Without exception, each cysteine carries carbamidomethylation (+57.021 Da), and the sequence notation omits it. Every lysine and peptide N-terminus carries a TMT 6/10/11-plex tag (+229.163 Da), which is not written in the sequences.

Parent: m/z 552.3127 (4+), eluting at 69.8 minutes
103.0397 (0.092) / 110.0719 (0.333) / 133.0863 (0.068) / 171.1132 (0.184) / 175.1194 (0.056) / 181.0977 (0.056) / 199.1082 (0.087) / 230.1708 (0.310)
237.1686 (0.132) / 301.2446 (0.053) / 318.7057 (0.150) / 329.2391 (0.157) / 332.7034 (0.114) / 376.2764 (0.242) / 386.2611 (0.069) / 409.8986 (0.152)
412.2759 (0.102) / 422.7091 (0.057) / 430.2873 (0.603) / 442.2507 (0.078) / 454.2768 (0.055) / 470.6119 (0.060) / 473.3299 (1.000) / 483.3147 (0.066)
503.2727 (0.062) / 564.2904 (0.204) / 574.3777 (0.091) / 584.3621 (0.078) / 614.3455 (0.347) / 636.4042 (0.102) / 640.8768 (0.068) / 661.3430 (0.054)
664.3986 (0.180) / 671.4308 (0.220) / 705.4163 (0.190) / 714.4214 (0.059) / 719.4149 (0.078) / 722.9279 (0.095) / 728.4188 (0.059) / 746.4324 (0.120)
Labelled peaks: 110.0719 imm(H), 171.1132 int(TP-CO), 181.0977 int(TP-H2O), 199.1082 int(TP), 230.1708 cleaved tag, 237.1686 y2++, 301.2446 a1, 329.2391 b1, 332.7034 b4++, 376.2764 y1, 412.2759 b2-H2O, 430.2873 b2, 473.3299 y2, 574.3777 y3, 614.3455 b10-H3PO4++, 636.4042 a4, 664.3986 b4, 671.4308 y4, 719.4149 b12-H3PO4++, 722.9279 y12-H3PO4++
Sequence: VTPHPSPRGS(ph)PLPTPK
Certainty: moderate
Competing matches: VTPHPS(ph)PRGSPLPTPK [very low]
The peaks do not settle the modification site.
Protein match: Serine/threonine-protein kinase BRSK2 (Brsk2, Q69Z98)
Protein's organism: Mus musculus

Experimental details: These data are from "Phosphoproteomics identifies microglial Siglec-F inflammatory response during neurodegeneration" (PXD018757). The sample is from Mus musculus. Experimental condition: method: TMT labelled, phosphopeptide enrichment, LC-MS/MS. Digestion of the proteins employed trypsin. The technique used to fragment the peptides was HCD.